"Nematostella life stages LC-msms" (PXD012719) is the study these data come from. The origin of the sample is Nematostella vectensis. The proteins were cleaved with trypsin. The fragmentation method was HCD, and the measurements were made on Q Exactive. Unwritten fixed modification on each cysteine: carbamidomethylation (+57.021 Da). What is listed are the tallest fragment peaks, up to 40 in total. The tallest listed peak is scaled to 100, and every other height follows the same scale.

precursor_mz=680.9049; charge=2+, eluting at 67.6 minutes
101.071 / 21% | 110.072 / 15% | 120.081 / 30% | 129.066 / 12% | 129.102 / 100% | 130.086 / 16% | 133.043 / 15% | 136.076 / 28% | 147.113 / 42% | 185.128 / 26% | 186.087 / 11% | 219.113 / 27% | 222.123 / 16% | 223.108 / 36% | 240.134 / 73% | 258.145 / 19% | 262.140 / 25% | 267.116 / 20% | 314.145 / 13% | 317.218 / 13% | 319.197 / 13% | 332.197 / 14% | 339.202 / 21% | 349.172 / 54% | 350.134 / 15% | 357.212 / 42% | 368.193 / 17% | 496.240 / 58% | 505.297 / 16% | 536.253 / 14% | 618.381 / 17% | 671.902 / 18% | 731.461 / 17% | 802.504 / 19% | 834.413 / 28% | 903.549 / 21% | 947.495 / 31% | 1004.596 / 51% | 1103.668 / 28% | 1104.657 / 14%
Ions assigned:
y1-H2O: 129.102
y1-NH3: 130.086
y1: 147.113
b2-H2O: 240.134
b2: 258.145
y3: 319.197
b3-H2O: 339.202
b3: 357.212
y5: 505.297
y6: 618.381
precursor-H2O²⁺: 671.902
y7: 731.461
y8: 802.504
y9: 903.549
y10: 1004.596
y11: 1103.668
Call: EKVTTAILSVTAK (99%)
Modifications: none | Formula: C60H109N15O20 | Protein: 26S proteasome non-ATPase regulatory subunit 1 (NEMVEDRAFT_v1g193603, A7SUA4) | Species: Nematostella vectensis
Apparently also in the isolation window: AGQGVIGLQMGSNK, 2+, precursor 680.36. Ions: b2 129.066, b4 314.145, y5 536.253, y8 834.413, y9 947.495